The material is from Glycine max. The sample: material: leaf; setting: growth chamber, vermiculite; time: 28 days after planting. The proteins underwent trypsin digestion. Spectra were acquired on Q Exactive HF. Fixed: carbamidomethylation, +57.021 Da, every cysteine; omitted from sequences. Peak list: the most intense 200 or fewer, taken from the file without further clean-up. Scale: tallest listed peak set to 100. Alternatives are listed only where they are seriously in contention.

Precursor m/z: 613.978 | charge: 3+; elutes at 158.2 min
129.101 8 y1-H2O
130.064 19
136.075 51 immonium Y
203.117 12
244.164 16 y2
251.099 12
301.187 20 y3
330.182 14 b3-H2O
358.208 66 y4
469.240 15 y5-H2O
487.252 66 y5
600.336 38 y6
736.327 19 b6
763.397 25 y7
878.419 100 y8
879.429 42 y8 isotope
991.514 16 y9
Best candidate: LSFMEQILDYIEGGPK 0.99
Modifications: none
Molecular formula: C84H130N18O26S
Matched intensity: 92%
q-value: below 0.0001
Measured neutral mass: 1838.912 Da
Residues whose order the peaks leave open: L1-Q6, P15-K16